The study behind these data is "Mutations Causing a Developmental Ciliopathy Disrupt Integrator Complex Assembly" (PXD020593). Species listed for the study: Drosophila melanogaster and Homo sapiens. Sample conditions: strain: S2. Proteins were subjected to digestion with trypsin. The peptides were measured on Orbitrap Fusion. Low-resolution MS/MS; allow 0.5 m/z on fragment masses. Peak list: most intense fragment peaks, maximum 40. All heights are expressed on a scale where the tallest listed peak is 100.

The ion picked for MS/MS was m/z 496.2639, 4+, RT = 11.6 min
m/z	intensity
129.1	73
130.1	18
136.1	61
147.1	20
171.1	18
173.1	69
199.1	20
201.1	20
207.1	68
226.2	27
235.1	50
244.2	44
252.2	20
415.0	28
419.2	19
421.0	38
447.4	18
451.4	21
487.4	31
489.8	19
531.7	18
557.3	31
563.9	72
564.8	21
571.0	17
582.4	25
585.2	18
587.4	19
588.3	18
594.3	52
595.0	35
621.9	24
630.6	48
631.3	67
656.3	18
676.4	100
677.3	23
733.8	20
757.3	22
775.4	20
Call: AYTPSTTPTAPHTVAGGKPK (confidence 99%)
Modifications: none
Elemental formula: C88H140N24O28
Precursor mass error: -0.2 ppm
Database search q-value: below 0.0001
Neutral mass: 1981.026 Da
Order taken from the database: A1-Y2, T3-P4, S5-T7, A10-H12, A15-K18
Labelled peaks: 147.1 -> y(1); 244.2 -> y(2); 557.3 -> y(6); 656.3 -> y(7); 757.3 -> y(8); 531.7 -> y(11) 2+; 582.4 -> y(12) 2+; 631.3 -> y(13) 2+; 421.0 -> y(13) 3+; 775.4 -> y(16) 2+; 235.1 -> b(2); 129.1 -> y(1)-H2O; 226.2 -> y(2)-H2O; 621.9 -> y(13)-H2O 2+; 207.1 -> a(2); 415.0 -> b(4)-H2O or y(13)-H2O 3+; 487.4 -> b(10)-H2O 2+ or y(10)-H2O 2+; 136.1 -> Y immonium